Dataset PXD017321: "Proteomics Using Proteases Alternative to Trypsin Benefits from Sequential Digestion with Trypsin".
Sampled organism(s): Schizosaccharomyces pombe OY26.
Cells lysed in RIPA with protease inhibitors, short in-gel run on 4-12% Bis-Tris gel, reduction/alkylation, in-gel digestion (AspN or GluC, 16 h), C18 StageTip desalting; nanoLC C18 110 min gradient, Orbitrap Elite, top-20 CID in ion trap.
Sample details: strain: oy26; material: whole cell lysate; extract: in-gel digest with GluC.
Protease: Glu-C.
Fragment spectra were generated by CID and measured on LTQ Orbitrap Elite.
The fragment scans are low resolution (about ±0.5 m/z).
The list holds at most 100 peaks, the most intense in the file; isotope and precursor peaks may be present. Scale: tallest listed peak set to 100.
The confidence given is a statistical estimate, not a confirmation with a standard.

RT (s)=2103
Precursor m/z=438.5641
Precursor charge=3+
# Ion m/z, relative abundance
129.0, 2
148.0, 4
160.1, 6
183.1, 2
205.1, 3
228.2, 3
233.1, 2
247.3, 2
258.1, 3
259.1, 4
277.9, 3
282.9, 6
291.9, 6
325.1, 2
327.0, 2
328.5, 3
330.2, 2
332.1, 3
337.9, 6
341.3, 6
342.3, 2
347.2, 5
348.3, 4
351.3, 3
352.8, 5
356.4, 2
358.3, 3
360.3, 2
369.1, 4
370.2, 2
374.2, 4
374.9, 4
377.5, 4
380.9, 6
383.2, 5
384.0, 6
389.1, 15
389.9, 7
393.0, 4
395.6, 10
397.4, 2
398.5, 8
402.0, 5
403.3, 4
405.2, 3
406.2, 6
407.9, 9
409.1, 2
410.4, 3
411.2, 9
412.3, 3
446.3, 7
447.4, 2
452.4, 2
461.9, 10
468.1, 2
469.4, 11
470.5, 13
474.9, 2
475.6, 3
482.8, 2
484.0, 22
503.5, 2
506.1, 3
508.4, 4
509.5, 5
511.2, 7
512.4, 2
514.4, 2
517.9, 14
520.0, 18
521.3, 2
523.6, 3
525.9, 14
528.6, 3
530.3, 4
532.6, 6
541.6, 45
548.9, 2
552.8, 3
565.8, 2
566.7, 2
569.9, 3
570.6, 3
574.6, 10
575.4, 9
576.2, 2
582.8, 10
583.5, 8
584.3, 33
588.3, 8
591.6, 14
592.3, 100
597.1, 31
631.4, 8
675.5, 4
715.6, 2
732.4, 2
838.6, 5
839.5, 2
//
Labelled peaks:
mz,ion
148.0,y1
233.1,b2
347.2,y3
411.2,y7-NH3 2+ or y7-H2O 2+
446.3,y4
447.4,y4 isotope
484.0,y8 2+
541.6,y9 2+
574.6,y5 or b10-H2O 2+
582.8,y10-H2O 2+
584.3,b10 2+
592.3,y10 2+
675.5,y6
838.6,y7
839.5,y7 isotope
Assignment: MTDKYTKVKAE
Confidence: 0.99
Alternative assignments: none found
Calculated mass: 1312.6697 Da
Intensity explained: 38%
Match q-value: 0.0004
Source protein: Tropomyosin (cdc8, Q02088)
Protein positions: 140-150
Species: Schizosaccharomyces pombe
Observed mass: 1312.670 Da